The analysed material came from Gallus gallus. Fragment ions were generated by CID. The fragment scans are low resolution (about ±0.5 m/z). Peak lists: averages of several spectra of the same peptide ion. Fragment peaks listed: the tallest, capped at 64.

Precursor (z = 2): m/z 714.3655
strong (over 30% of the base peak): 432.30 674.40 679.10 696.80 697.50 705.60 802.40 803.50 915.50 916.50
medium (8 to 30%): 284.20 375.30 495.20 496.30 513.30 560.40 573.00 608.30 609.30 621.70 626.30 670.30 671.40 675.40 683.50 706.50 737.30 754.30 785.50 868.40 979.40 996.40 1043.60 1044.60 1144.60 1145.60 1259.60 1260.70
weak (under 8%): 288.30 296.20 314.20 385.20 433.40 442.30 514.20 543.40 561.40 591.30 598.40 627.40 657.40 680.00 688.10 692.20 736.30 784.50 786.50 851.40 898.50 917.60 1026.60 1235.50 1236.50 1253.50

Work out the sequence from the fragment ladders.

The precursor at m/z 714.3655 with charge 2+ has a neutral mass of 1426.716 Da.

y-ion ladder, read starting at the C-terminus, from H2O plus a proton (19.018):
y2 288.30: +269.28 = possibly L/I + R (order not shown)
y3 375.30: +87.00 = S
y4 432.30: +57.00 = G
y5 560.40: +128.10 = K/Q
y6 674.40: +114.00 = N
y7 802.40: +128.00 = K/Q
y8 915.50: +113.10 = L/I
y9 1043.60: +128.10 = K/Q
y10 1144.60: +101.00 = T
y11 1259.60: +115.00 = D
Gap from the last y ion to MH+: 168.12 = possibly A + P (order not shown)

b series from the N-terminal end, starting value H+ (1.007):
b? 284.20: +283.19 = possibly P + W (order not shown)
b? 385.20: +101.00 = T
b? 513.30: +128.10 = K/Q
b? 626.30: +113.00 = L/I
b? 754.30: +128.00 = K/Q
b? 868.40: +114.10 = N
b? 996.40: +128.00 = K/Q
b? 1253.50: +257.10 = possibly A + W, or E + K/Q, or R + T (order not shown)
What is left from the last b ion to MH+ less water: 156.21 = R

Across the two ladders, b 1253.50 to the complement of y 288.30: 113.07 = L/I

Putting the steps together: [gap 168.12]DT(K/Q)L(K/Q)N(K/Q)GSLR. This is not a full sequence. Leu and Ile weigh the same, so both are written L.

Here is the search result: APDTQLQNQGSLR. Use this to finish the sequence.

Gap 168.12 -> AP (168.090)
Calculated mass 1426.716 Da; observed 1426.716 Da.

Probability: 0.99
Assigned peaks:
mz,ion
284.20,b3+
288.30,y2+
375.30,y3+
385.20,b4+
432.30,y4+
433.40,y4+ isotope
495.20,b5-H2O+
513.30,b5+
514.20,b5+ isotope
543.40,y5-NH3+
560.40,y5+
561.40,y5+ isotope
573.00,y10++
598.40,a6+
608.30,b6-H2O+
626.30,b6+
627.40,b6+ isotope
657.40,y6-NH3+
674.40,y6+
675.40,y6+ isotope
679.10,y12++
705.60,parent-H2O++
736.30,b7-H2O+
737.30,b7-NH3+
754.30,b7+
784.50,y7-H2O+
785.50,y7-NH3+
786.50,y7-NH3+ isotope
802.40,y7+
803.50,y7+ isotope
851.40,b8-NH3+
868.40,b8+
898.50,y8-NH3+
915.50,y8+
916.50,y8+ isotope
979.40,b9-NH3+
996.40,b9+
1026.60,y9-NH3+
1043.60,y9+
1044.60,y9+ isotope
1144.60,y10+
1145.60,y10+ isotope
1235.50,b12-H2O+
1253.50,b12+
1259.60,y11+
1260.70,y11+ isotope